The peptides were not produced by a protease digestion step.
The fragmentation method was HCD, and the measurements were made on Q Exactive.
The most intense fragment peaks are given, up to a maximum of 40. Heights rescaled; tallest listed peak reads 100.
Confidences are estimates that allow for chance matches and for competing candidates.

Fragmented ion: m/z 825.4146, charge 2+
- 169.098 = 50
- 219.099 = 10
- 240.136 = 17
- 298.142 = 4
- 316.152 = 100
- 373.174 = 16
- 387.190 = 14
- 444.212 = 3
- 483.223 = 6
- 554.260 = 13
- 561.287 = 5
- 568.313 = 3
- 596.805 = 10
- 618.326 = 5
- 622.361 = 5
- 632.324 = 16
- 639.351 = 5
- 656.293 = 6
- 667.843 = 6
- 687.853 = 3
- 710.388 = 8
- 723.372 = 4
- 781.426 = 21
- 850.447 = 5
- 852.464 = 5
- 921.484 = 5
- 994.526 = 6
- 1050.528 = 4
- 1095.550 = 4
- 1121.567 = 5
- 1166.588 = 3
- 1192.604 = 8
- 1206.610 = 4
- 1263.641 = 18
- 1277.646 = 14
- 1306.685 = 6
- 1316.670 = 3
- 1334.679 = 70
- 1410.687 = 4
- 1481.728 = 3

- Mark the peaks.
    219.099 y2
  316.152 y3
  387.190 y4
  1410.687 y16
  1481.728 y17
  169.098 b2
  240.136 b3
  483.223 b6
  554.260 b7
  850.447 b10
  921.484 b11
  1050.528 b12
  1121.567 b13
  561.287 b13++
  1192.604 b14
  596.805 b14++
  1263.641 b15
  632.324 b15++
  1334.679 b16
  667.843 b16++
  298.142 y3-H2O
  1316.670 b16-H2O
  1306.685 a16
  568.313 int. PKAAEA

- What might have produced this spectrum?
  PAAGGEAPKAAEAAAAPAE [very strong]

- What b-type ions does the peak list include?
  b2, b3, b6, b7, b10, b11, b12, b13, b14, b15 and b16.

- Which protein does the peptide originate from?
  Brain acid soluble protein 1 (BASP1, P80723), residues 113 to 131.